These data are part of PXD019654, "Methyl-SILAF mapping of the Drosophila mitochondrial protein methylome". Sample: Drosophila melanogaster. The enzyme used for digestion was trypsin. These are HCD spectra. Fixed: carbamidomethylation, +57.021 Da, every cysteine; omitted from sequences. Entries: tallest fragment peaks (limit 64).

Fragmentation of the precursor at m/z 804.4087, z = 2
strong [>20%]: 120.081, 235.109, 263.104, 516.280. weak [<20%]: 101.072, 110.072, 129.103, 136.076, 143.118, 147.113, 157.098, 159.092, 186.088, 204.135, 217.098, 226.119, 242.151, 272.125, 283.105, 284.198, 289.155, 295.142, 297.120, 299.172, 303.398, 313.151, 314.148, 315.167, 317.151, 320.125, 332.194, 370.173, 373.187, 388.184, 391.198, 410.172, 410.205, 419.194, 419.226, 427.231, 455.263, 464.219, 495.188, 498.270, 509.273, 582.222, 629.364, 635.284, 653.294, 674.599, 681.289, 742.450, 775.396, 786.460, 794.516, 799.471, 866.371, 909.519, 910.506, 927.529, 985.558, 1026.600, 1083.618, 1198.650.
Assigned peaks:
- y1 +K, 147.113
- y2 +G, 204.135
- y3 +Q, 332.194
- y4 +S, 419.226
- y5 +P, 516.280
- y6 +I, 629.364
- y7 +I, 742.450
- y8 +G, 799.471
- y9 +Q, 927.529
- y10 +V, 1026.600
- y11 +G, 1083.618
- y12 +D, 1198.650
- b2 +DF, 263.104
- b3 +F, 410.172
- b5 +DG, 582.222
- b6 +V, 681.289
- b8 +QG, 866.371
- y1-H2O, 129.103
- y3-NH3, 315.167
- y5-H2O, 498.270
- y9-H2O, 909.519
- y9-NH3, 910.506
- y9-H2O²⁺, 455.263
- a2, 235.109
- a6, 653.294
- internal-GV, 157.098
- internal-QG, 186.088
- internal-DGV, 272.125
- internal-GII, 284.198
- internal-PSQ-H2O, 295.142
- internal-QGI, 299.172
- internal-PSQ, 313.151
- internal-FDG, 320.125
- internal-PSQG, 370.173
- internal-FDGV, 419.194
- imm(Q), 101.072
- imm(F), 120.081
Proposed sequence: DFFDGVQGIIPSQGK [99%]
PTMs: none | Chemical formula: C73H110N18O23 | Calculated monoisotopic mass: 1606.7991 Da | Matched intensity: 78% | Protein: Probable cytochrome P450 12a5, mitochondrial (Cyp12a5, Q9VE01) | Location: 138-152 | Organism: Drosophila melanogaster | Measured neutral mass: 1606.803 Da